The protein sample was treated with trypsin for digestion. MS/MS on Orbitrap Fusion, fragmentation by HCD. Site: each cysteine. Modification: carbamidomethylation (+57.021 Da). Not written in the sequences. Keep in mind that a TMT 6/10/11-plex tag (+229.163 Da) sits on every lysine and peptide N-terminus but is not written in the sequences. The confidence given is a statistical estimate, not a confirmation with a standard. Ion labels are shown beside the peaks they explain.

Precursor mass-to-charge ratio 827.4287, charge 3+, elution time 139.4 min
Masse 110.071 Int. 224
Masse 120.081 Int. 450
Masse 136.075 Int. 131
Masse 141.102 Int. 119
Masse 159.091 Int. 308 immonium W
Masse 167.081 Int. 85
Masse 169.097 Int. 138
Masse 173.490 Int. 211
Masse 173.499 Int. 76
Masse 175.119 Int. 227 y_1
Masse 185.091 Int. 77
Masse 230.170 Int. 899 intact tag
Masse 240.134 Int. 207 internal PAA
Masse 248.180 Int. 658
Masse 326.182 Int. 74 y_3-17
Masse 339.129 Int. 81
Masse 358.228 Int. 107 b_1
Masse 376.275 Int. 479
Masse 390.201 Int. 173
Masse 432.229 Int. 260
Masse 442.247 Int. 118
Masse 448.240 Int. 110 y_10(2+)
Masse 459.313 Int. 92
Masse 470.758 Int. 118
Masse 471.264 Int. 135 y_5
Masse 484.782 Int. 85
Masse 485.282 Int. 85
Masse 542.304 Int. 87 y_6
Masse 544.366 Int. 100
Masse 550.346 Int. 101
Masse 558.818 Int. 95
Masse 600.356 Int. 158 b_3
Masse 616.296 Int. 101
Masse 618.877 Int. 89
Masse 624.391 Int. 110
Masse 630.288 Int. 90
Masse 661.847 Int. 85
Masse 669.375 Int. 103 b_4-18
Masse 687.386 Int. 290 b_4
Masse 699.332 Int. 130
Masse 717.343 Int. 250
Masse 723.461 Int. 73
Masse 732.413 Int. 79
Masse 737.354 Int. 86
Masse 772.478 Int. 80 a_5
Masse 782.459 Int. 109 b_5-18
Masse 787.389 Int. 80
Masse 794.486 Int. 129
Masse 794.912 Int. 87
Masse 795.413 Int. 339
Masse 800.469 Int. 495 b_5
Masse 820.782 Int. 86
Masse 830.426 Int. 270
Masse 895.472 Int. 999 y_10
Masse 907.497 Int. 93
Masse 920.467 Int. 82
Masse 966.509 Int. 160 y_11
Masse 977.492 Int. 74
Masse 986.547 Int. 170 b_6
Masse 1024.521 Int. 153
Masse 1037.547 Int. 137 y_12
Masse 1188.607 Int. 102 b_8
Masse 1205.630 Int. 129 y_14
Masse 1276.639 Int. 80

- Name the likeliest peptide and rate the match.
  QLESLWSDSPAAAPGAQAGAPAR (99%)

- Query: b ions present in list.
  b1, b3, b4, b5, b6 and b8.

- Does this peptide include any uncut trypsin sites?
  It has none.

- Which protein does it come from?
  SH3 domain-containing protein (A0A8D0TUW5), residues 53 to 75; it is shared, with other genes numbering 8.

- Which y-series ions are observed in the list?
  y1, y5, y6, y10, y11, y12 and y14.